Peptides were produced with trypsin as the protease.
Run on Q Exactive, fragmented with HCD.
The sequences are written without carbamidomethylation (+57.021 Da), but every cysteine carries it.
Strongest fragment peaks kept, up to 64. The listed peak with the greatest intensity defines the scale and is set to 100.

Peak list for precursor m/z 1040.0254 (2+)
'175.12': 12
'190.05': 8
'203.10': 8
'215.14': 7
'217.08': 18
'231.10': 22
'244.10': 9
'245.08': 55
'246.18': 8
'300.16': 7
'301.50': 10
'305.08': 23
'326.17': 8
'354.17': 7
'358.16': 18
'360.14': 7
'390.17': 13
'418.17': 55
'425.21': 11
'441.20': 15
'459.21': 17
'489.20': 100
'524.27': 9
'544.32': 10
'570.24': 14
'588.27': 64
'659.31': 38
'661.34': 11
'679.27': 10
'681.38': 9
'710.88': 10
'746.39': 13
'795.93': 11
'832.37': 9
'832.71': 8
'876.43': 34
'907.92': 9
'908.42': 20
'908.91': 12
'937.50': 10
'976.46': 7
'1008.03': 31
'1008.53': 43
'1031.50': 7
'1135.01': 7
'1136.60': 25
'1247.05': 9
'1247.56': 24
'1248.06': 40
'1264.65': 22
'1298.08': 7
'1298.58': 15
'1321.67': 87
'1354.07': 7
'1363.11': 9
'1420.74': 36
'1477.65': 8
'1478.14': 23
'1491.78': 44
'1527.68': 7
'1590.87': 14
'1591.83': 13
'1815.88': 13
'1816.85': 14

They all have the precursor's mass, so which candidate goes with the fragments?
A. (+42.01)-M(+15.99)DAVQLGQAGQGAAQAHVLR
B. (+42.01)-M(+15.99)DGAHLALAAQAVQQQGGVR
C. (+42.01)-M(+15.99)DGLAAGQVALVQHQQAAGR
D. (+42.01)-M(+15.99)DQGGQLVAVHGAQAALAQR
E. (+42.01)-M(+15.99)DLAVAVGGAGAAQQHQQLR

Which one? E, (+42.01)-M(+15.99)DLAVAVGGAGAAQQHQQLR. The b and y ions that match come to 3 for A, 3 for B, 3 for C, 3 for D and 21 for E.

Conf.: 99%
Annotation:
y1 175.12
b1 190.05
internal DLA 300.16
b2 305.08
b3-CH4SO 354.17
a3 390.17
b3 418.17
b4-CH4SO 425.21
b4 489.20
b5-CH4SO 524.27
y4 544.32
b5 588.27
b6 659.31
y13(2+) 661.34
y5 681.38
y14(2+) 710.88
y15(2+) 746.39
y16(2+) 795.93
y7 937.50
prec-CH4SO(2+) 1008.03
y8 1008.53
y10 1136.60
y12 1264.65
y13 1321.67
y14 1420.74
y15 1491.78
y16 1590.87